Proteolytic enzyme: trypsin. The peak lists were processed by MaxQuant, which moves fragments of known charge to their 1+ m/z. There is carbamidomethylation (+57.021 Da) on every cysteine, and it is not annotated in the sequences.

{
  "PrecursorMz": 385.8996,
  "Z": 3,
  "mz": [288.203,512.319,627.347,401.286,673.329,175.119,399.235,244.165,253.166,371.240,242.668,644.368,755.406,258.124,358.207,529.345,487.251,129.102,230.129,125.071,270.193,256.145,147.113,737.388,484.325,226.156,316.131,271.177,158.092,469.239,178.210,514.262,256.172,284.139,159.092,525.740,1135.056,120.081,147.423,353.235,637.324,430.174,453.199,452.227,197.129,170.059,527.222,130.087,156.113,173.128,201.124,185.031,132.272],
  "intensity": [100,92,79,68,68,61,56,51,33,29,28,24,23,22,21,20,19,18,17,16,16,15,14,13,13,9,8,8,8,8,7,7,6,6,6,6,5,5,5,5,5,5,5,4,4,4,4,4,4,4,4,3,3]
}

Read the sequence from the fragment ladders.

The 3+ precursor ion, m/z 385.8996, has neutral mass 1154.677 Da.

Start at 19.018 (water plus a proton) and follow the y series from the C-terminus:
y1 175.119: +156.101 = R
y2 288.203: +113.084 = L/I
y3 401.286: +113.083 = L/I
y4 529.345: +128.059 = Q
y5 644.368: +115.023 = D
What is left from the last y ion to MH+: 511.32 = residues left unassigned

Take a proton (1.007) as the start and read the b series from the N-terminus:
b2 270.193: +269.186 = perhaps L/I + R (order unknown)
b3 399.235: +129.042 = E
b4 512.319: +113.084 = L/I
b5 627.347: +115.028 = D
b6 755.406: +128.059 = Q
MH+ less water exceeds the last b ion by 382.27, corresponding to residues left unassigned

Result: [269.186]ELDQLLR, incomplete where a mass is shown. L = Leu or Ile.

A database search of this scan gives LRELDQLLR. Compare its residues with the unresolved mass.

269.186: LR, 269.185 by calculation
The peptide's calculated mass is 1154.677 Da.

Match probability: 98%
Peak labels: {"175.119": "y1", "288.203": "y2", "401.286": "y3", "529.345": "y4", "644.368": "y5", "270.193": "b2", "399.235": "b3", "512.319": "b4", "627.347": "b5", "755.406": "b6", "158.092": "y1-NH3", "271.177": "y2-NH3", "253.166": "b2-NH3", "737.388": "b6-H2O", "371.240": "a3", "484.325": "a4", "514.262": "RELD internal"}